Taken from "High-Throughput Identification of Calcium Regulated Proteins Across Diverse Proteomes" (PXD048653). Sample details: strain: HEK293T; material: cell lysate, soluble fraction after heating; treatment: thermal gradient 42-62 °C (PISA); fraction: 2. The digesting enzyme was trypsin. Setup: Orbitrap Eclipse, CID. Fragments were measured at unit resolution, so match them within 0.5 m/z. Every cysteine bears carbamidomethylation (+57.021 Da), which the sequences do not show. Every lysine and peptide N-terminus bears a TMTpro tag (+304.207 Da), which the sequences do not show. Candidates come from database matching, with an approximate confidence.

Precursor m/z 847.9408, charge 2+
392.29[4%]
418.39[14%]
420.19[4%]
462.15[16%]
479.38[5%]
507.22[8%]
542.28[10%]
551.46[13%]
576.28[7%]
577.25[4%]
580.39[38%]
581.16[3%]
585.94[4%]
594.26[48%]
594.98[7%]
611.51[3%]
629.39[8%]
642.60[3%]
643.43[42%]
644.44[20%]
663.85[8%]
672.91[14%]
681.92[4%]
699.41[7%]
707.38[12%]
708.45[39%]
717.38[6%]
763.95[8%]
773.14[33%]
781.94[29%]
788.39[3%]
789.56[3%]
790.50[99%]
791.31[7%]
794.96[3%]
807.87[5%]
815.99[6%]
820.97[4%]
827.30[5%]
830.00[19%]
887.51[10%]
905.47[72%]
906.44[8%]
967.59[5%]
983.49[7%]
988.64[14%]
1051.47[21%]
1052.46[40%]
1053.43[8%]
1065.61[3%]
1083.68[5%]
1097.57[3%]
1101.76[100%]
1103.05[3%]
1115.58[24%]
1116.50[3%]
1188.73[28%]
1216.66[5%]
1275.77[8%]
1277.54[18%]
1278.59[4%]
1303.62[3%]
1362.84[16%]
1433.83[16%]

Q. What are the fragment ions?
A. 420.19 y4, 507.22 y5 +S, 594.26 y6 +S, 707.38 y7 +I, 905.47 y9 +PT, 1115.58 y11 +PL, 1216.66 y12 +T, 1303.62 y13 +S, 392.29 b1 +S, 479.38 b2 +S, 580.39 b3 +T, 790.50 b5 +PL, 988.64 b7 +PT, 1101.76 b8 +I, 1188.73 b9 +S, 1275.77 b10 +S, 1362.84 b11 +S, 1433.83 b12 +A, 576.28 y6-18, 1097.57 y11-18, 1083.68 b8-18, 887.51 b6 or y9-18, 906.44 y9 iso1, 1116.50 y11 iso1

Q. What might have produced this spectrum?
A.
  SSTPLPTISSSAEN - 99%

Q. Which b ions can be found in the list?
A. b1, b2, b3, b5, b7, b8, b9, b10, b11 and b12.

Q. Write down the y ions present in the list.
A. y4, y5, y6, y7, y9, y11, y12 and y13.